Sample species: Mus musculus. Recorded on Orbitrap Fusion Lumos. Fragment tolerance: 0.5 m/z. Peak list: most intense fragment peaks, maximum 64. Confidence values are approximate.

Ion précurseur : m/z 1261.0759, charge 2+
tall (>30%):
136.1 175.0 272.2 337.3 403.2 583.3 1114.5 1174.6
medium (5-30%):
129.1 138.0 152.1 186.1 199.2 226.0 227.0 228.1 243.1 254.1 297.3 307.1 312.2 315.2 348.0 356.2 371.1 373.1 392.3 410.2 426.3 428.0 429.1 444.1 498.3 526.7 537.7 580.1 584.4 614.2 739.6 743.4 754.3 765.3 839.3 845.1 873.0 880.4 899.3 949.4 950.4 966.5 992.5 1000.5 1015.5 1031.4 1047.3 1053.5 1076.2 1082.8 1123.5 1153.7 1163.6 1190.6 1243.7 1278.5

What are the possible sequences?
VQSLEGEKLS(ph)PKS(ph)DIS(ph)PLTPR
Reliability: 0.98

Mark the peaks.
175.0: y1
272.2: y2
373.1: y3
583.3: y5
315.2: b3
428.0: b4
614.2: b6
743.4: b7
254.1: y2-H2O
356.2: y3-NH3
765.3: y7-H3PO4
880.4: y8-H3PO4
297.3: b3-H2O
410.2: b4-H2O
966.5: b9-H2O
1053.5: b10-H3PO4
1047.3: y9-H3PO4 or y17++
584.4: y5 iso1

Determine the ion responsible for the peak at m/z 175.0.
The peak at m/z 175.0 is y1: the last residue (R), charge 1+.

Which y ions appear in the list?
y1, y2, y3 and y5.

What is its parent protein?
Microtubule-associated protein 1B (Map1b, P14873), residues 1766 to 1786.

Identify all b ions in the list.
b3, b4, b6 and b7.